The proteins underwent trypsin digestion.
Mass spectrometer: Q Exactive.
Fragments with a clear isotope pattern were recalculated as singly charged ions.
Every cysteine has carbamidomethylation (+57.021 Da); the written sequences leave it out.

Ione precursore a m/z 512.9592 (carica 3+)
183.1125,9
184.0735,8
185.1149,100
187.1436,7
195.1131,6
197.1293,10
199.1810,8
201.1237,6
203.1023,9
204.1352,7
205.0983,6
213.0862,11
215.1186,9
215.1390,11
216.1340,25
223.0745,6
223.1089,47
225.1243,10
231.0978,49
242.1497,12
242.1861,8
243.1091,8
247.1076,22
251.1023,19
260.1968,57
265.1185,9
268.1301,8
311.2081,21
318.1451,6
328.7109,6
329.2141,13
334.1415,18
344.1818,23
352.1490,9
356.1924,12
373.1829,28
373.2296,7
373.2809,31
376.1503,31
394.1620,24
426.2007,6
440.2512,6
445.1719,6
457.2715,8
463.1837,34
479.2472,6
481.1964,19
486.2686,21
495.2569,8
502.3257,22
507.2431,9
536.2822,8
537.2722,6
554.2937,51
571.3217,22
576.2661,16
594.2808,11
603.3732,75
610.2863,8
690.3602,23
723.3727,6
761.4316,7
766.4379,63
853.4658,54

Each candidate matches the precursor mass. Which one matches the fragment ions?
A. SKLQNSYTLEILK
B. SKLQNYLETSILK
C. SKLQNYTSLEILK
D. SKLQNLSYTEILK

The answer is D, SKLQNLSYTEILK. In terms of matched b and y ions, the counts are 8 for A, 7 for B, 8 for C and 11 for D.

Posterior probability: 99%
Fragment matches:
m/z 187.1436: y3(2+)
m/z 216.1340: b2
m/z 242.1861: y2-H2O
m/z 260.1968: y2
m/z 311.2081: b3-H2O
m/z 329.2141: b3
m/z 334.1415: internal SYT-H2O
m/z 344.1818: internal TEI
m/z 352.1490: internal SYT
m/z 356.1924: internal LQN
m/z 373.2809: y3
m/z 376.1503: internal YTE-H2O
m/z 394.1620: internal YTE
m/z 440.2512: b4-NH3
m/z 457.2715: b4
m/z 481.1964: internal SYTE
m/z 502.3257: y4
m/z 507.2431: internal YTEI
m/z 554.2937: b5-NH3
m/z 571.3217: b5
m/z 603.3732: y5
m/z 766.4379: y6
m/z 853.4658: y7